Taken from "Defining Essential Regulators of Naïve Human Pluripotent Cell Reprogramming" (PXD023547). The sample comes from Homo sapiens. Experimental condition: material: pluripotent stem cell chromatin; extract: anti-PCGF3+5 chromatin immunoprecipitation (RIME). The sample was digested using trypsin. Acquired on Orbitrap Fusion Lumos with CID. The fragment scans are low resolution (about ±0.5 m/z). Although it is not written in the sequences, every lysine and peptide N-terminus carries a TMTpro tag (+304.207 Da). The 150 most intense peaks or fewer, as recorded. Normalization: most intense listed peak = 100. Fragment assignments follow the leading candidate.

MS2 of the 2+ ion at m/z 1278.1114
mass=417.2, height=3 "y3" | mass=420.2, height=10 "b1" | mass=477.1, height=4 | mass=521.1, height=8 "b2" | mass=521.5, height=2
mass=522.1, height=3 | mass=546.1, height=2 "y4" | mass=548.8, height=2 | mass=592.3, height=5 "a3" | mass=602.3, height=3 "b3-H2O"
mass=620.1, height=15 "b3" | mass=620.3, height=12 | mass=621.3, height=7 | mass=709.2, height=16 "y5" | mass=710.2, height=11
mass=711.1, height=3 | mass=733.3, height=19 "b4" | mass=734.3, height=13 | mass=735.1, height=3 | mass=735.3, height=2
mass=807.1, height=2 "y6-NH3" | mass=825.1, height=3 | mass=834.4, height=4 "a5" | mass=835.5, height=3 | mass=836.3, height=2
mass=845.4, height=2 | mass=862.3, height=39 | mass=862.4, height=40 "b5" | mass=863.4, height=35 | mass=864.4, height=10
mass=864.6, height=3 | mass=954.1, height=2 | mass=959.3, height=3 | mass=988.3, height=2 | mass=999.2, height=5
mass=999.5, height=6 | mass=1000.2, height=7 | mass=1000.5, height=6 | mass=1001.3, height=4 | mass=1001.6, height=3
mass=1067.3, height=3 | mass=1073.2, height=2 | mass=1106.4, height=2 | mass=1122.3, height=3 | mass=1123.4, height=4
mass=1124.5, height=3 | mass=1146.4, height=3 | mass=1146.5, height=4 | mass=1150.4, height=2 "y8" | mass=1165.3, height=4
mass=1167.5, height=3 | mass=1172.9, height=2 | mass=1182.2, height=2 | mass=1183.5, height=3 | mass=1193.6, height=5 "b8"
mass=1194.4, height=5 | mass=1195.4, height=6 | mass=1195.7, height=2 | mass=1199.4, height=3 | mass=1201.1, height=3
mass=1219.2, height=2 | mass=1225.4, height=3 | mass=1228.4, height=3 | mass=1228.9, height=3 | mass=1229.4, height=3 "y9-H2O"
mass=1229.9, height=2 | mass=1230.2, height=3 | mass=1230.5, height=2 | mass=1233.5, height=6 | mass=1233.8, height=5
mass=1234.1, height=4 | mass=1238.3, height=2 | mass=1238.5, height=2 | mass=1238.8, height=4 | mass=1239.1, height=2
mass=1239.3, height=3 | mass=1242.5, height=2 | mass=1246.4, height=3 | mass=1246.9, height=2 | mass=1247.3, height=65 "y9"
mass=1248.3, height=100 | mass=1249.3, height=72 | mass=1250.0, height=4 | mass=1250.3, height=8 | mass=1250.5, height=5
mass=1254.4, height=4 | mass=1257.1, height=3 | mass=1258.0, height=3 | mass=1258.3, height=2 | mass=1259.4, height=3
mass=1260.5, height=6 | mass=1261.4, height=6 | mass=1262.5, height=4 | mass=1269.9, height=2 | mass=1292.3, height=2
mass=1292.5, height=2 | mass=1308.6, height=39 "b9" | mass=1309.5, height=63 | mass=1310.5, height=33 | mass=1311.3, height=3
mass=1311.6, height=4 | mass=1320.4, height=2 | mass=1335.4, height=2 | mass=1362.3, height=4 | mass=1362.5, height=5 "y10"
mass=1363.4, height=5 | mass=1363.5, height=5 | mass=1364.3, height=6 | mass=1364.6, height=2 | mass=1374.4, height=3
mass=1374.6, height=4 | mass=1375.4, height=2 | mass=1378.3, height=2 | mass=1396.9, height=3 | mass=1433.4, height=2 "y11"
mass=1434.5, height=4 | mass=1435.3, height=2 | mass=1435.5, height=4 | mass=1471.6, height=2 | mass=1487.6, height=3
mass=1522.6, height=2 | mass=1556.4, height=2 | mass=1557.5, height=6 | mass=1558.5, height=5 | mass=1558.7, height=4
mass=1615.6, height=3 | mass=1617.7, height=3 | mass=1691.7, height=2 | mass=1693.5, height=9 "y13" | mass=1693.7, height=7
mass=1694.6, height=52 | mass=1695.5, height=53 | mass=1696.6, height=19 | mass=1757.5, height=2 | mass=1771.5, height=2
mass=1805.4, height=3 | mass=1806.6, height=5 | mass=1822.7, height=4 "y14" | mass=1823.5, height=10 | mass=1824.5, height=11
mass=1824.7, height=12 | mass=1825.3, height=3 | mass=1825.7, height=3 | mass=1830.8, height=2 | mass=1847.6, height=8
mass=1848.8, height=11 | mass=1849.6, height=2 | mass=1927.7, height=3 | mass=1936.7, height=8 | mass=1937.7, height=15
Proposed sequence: DTVLEPYADPYYDYEIER - 0.99
Modified residues: only the fixed ones; Cleavages seen: 12 of 17; Protein match: Zinc finger CCCH domain-containing protein 18 (ZC3H18, Q86VM9); Location: 361-378; Organism: Homo sapiens; Measured neutral mass: 2554.208 Da; Residues the ladder does not order: P6-Y7, Y11-D13, I16-R18